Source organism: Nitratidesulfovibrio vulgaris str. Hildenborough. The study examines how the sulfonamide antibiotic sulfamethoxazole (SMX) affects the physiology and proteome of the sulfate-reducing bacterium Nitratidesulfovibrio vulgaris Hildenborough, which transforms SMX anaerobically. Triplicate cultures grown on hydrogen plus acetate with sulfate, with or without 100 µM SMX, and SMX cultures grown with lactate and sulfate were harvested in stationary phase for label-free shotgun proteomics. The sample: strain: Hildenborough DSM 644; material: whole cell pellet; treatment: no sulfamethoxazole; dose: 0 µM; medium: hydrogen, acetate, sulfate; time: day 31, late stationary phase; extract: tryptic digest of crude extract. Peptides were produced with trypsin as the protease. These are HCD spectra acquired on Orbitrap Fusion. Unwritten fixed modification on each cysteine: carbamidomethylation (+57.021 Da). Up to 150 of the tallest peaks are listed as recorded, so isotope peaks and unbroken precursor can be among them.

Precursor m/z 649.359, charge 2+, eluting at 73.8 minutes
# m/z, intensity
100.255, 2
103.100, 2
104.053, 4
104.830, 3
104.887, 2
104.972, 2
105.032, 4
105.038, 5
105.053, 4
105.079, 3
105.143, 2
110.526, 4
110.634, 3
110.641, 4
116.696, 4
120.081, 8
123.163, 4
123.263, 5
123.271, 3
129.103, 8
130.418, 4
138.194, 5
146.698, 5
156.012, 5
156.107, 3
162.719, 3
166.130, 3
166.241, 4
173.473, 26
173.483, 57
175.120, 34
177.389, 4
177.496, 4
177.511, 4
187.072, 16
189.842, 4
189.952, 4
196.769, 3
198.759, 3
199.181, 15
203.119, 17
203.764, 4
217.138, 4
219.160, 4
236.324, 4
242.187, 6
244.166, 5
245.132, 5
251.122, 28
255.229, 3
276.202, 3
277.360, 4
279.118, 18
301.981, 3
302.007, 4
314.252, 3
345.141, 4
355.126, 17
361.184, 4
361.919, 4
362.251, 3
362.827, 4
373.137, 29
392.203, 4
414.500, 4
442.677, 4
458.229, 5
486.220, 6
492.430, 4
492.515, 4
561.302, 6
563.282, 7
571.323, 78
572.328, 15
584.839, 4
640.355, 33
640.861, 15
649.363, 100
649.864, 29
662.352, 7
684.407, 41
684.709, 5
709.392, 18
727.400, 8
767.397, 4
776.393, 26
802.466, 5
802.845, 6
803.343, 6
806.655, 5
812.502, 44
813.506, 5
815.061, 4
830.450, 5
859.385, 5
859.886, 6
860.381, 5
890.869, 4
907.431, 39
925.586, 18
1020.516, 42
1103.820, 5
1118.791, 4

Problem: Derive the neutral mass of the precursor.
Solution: 1296.703 Da, calculated as (m/z − 1.00728) × 2.

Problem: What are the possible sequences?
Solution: EGGEIKIPLADR
Match probability: 99%
Other candidates: n/a

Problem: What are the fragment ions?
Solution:
y1: 175.120
b2: 187.072
a4: 345.141
b4-H2O: 355.126
y3: 361.184
b4: 373.137
a5: 458.229
b5: 486.220
y5: 571.323
y5+i: 572.328
y11(2+): 584.839
p-H2O(2+): 640.355
p-H2O(2+)+i: 640.861
p(2+): 649.363
p(2+)+i: 649.864
y6: 684.407
b7-H2O: 709.392
b7: 727.400
y7: 812.502
y7+i: 813.506
y8: 925.586

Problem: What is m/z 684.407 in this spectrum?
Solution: That's y6 at m/z 684.407, in other words the last 6 residues (IPLADR), charge 1+.

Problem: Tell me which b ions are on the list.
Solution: b2, b4, b5 and b7.

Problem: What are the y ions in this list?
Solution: y1, y3, y5, y6, y7, y8 and y11.